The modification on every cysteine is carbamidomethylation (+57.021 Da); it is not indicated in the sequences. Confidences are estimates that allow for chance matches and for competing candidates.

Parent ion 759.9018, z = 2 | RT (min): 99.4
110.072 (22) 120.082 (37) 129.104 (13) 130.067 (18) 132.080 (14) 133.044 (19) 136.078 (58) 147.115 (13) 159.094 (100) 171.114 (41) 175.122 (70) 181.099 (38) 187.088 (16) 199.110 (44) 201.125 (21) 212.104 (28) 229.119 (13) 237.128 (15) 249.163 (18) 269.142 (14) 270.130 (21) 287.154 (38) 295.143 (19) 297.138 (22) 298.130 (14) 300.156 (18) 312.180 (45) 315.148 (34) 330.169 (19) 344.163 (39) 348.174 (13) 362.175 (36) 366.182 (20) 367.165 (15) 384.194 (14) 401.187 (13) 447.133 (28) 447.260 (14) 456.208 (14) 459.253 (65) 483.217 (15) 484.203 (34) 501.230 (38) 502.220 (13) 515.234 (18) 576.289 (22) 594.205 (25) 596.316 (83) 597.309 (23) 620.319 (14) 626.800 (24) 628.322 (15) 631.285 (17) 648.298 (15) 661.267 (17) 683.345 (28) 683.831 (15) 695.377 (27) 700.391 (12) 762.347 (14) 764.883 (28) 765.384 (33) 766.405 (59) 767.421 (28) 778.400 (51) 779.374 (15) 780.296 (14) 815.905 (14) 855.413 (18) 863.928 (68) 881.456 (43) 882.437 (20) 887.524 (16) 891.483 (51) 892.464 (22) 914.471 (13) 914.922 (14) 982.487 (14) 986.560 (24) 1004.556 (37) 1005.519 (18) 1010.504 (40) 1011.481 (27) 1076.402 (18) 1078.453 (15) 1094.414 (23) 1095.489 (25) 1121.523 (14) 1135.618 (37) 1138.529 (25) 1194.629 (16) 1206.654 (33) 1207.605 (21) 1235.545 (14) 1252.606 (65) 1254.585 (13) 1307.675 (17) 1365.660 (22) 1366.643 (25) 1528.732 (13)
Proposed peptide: NPTAMLLSASNMLR [high]
Chemical formula: C63H111N19O20S2; Monoisotopic mass: 1517.7694 Da; Precursor error: +12.9 ppm; Share of listed intensity explained: 19%; Bonds covered: 8 of 13; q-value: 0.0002; Protein match: Isocitrate dehydrogenase [NAD] subunit beta, mitochondrial (IDH3B, O43837); Location: 321-334; Peptide ends: one end was not made by the enzyme; Residues the ladder does not order: N1-P2, S8-A9, S10-L13
Peak assignments:
* 175.122 = y1
* 620.319 = y5
* 778.400 = y7
* 891.483 = y8
* 1004.556 = y9
* 1135.618 = y10
* 1206.654 = y11
* 212.104 = b2
* 384.194 = b4
* 515.234 = b5
* 628.322 = b6
* 986.560 = y9-H2O
* 295.143 = b3-H2O
* 366.182 = b4-H2O
* 367.165 = b4-NH3
* 881.456 = b9-H2O
* 882.437 = b9-NH3

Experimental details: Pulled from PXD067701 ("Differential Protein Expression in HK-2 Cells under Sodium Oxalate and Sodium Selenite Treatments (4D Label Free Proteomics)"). Source organism: Homo sapiens. The sample: strain: HK-2; material: cells; treatment: sodium oxalate. The enzyme used for digestion was trypsin. Instrument: Q Exactive, HCD.